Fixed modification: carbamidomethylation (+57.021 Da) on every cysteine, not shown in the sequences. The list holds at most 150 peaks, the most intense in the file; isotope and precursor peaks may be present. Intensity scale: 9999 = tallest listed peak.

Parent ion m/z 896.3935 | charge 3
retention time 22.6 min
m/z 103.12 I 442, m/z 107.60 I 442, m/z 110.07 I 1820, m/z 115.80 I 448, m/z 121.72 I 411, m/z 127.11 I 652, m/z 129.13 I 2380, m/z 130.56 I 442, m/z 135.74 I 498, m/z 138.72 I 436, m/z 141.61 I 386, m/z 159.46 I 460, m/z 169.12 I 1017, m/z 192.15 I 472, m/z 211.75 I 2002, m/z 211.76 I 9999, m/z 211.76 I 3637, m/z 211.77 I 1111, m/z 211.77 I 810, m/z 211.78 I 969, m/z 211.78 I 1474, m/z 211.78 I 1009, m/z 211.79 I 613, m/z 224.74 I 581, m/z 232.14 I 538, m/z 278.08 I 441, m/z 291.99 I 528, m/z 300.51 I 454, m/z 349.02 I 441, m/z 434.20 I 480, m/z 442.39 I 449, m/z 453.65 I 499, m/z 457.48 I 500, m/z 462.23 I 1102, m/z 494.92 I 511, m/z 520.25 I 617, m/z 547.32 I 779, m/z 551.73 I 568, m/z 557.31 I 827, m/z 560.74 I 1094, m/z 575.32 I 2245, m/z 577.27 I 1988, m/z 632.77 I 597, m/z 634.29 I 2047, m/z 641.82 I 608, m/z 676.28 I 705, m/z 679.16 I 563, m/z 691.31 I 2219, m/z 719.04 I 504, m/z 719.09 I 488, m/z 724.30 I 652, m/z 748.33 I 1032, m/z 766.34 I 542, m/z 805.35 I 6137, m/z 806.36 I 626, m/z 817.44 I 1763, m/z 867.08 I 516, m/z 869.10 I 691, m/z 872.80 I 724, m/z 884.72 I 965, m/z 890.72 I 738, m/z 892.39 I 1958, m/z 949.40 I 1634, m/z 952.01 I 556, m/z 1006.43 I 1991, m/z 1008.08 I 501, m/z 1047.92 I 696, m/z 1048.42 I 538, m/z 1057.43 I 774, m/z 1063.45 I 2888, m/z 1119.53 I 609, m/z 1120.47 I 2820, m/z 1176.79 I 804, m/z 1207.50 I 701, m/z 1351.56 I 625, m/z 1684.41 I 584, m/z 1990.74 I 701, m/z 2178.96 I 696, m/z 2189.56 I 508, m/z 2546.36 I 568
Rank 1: IGSGFLSGGGGTGSSGGSGSGGGGSGGGGGGGSSGR
Reliability: probable, 90%
PTMs: none; Chemical formula: C102H163N39O47; Monoisotopic mass: 2686.1564 Da; Cleavages seen: 17 of 35; Order taken from the database: I1-F5, S7-G17, G31-S34, G35-R36
Fragment annotation: 805.35 y11+, 1063.45 y15+, 1120.47 y16+, 575.32 b6+, 691.31 y9+, 634.29 y8+, 1006.43 y14+, 577.27 y7+, 892.39 y12+, 949.40 y13+, 462.23 b5+, 560.74 y16++, 748.33 y10+, 557.31 b6-H2O+, 547.32 a6+, 890.72 prec-NH3+++, 676.28 y19++, 1207.50 y17+, 1047.92 y30-H2O++, 724.30 y21-H2O++, 806.36 y11+ isotope, 1351.56 y19+, 520.25 y6+, 632.77 y18++, 551.73 y16-H2O++, 232.14 y2+, 1048.42 y30-H2O++ isotope

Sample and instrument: In terms of species, the sample is from Homo sapiens. Sample details: strain: U2OS; material: cells; extract: SUMO-modified peptides enriched; method: Q Exactive HF, fractionated; fraction: fraction 6. Enzyme: trypsin. Fragment ions were generated by HCD.